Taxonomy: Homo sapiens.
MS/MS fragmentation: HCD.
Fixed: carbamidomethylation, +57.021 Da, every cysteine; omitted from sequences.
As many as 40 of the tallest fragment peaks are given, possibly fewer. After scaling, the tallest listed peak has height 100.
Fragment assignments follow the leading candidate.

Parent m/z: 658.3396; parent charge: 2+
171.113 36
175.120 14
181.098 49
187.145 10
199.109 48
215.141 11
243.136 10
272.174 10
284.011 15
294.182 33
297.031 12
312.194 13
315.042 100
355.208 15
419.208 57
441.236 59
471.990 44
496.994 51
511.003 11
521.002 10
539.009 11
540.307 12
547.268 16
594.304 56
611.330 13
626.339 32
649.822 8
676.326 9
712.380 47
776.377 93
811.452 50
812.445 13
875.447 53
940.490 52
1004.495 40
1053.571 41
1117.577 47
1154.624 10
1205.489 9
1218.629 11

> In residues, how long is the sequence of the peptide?
11 amino acid residues.

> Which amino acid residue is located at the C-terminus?
Arginine, written R.

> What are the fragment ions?
175.12 is y1, 419.21 is y3, 547.27 is y4, 776.38 is y6, 875.45 is y7, 1004.50 is y8, 1117.58 is y9, 1218.63 is y10, 199.11 is b2, 312.19 is b3, 441.24 is b4, 540.31 is b5, 355.21 is y3-CH4SO, 611.33 is y5-CH4SO, 712.38 is y6-CH4SO, 811.45 is y7-CH4SO, 940.49 is y8-CH4SO, 1053.57 is y9-CH4SO, 1154.62 is y10-CH4SO, 181.10 is b2-H2O, 294.18 is b3-H2O, 171.11 is a2, 626.34 is prec-CH4SO++, 649.82 is prec-NH3++, 187.15 is TL-CO internal, 215.14 is TL internal, 243.14 is LE internal

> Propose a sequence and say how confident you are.
PTLEVTQQPM[Oxidation]R
ID confidence: near certain

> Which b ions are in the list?
b2, b3, b4 and b5.

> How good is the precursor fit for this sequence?
The m/z should be 658.3374 in theory, so the error is +3.4 ppm.

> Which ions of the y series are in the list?
y1, y3, y4, y6, y7, y8, y9 and y10.

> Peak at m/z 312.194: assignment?
At m/z 312.194: b3, corresponding to the first 3 residues (PTL), charge 1+.